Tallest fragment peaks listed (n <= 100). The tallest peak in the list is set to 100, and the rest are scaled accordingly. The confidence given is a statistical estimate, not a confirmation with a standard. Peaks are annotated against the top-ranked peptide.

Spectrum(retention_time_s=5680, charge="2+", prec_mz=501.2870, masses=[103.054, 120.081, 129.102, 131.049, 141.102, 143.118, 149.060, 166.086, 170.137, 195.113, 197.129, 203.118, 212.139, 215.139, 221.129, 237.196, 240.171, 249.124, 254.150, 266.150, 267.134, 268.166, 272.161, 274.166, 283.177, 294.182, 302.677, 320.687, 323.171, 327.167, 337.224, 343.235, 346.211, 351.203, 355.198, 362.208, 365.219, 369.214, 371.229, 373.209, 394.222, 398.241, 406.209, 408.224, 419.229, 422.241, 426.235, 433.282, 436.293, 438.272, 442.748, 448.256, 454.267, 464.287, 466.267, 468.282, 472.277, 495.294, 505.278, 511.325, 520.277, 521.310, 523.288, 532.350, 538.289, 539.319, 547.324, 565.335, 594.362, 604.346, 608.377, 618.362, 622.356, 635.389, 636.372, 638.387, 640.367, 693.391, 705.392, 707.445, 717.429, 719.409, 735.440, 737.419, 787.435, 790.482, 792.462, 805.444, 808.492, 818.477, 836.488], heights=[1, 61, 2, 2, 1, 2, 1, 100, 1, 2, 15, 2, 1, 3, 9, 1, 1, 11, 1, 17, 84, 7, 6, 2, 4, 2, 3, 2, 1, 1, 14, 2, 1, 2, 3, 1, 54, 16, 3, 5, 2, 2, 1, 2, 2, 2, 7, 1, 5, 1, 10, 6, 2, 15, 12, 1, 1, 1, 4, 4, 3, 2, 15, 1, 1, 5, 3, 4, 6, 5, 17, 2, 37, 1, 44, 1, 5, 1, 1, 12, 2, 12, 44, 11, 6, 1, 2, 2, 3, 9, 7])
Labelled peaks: y1 (166.086); y2 (267.134); y5 (538.289); y8 (805.444); b2 (197.129); b3 (294.182); b4 (365.219); b5 (464.287); b6 (565.335); b7 (622.356); b8 (735.440); b9 (836.488); y2-H2O (249.124); y3-H2O (362.208); y4-H2O (419.229); y5-H2O (520.277); y8-H2O (787.435); b6-H2O (547.324); b7-H2O (604.346); b8-H2O (717.429); b9-H2O (818.477); a4 (337.224); a5 (436.293); a7 (594.362); a8 (707.445); a9 (808.492); int. PP (195.113); int. IT (215.139); int. AVT-H2O (254.150); int. PPA (266.150); int. PAV (268.166); int. AVT (272.161); int. PAVT (369.214); int. VTGI (371.229); int. TGIT (373.209); int. PAVTG (426.235); int. PPAVT (466.267); int. PPAVTG (523.288); int. PAVTGI (539.319); Imm-F (120.081)
Hits:
1) VPPAVTGITF (98%)
Modified residues: none; Cleavages seen: 8 of 9; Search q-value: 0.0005; Measured neutral mass: 1000.559 Da

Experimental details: The sample under study is from Homo sapiens. Tumor tissue or ascites cells lysed in detergent buffer, precleared on Protein A-Sepharose, HLA class I-peptide complexes immunoaffinity-enriched, peptides eluted with 1% TFA and C18 stage-tip purified; LC-MS/MS on Orbitrap Eclipse, searched against RNA-seq-derived noncoding database. No digest: the peptides were measured without adding a protease. These are HCD spectra acquired on Orbitrap Eclipse.